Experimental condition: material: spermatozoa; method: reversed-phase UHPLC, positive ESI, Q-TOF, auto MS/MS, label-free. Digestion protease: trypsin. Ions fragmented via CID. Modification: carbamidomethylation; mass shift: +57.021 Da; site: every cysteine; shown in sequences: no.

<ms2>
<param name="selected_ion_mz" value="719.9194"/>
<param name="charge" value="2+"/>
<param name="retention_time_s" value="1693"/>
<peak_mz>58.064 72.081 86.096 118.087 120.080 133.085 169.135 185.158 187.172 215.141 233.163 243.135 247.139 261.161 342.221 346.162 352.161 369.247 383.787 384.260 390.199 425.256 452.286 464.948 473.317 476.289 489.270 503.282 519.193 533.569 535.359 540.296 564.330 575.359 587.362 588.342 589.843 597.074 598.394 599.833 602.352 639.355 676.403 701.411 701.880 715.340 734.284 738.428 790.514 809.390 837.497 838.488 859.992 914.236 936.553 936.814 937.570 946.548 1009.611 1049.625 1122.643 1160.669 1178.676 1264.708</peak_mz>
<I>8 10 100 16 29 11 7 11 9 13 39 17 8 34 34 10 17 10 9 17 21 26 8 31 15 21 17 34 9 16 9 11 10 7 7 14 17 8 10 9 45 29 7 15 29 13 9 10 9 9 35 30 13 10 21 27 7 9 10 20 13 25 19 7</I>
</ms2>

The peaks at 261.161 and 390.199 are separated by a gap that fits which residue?
Gap of 129.038 observed, consistent with residue mass 129.043 for glutamate (E).

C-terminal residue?
It is arginine (R).

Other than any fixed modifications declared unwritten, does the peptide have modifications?
No modification to report.

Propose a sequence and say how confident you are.
FLELVVVVDHLR
Posterior probability: 99%

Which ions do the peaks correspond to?
72.081: imm. V
86.096: imm. L/I
120.080: imm. F
233.163: a2
261.161: b2
352.161: VDH internal
390.199: b3
425.256: y3
503.282: b4
540.296: y4
589.843: y10++
602.352: b5
639.355: y5
701.411: b6
738.428: y6
837.497: y7
936.553: y8
1049.625: y9
1160.669: y10-H2O
1178.676: y10
1264.708: b11

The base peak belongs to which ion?
m/z 86.096 is labelled imm. L/I, which refers to the immonium ion of leucine or isoleucine.

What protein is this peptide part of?
ADAM metallopeptidase domain 20 (ADAM20, A0A5F5Q3N8), residues 208 to 219 (shared; other genes: 1).

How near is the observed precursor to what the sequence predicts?
Calculated m/z 719.9245 implies an error of -7.0 ppm.

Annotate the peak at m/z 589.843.
m/z 589.843 is due to y10++, that is, the last 10 residues (ELVVVVDHLR), charge 2+.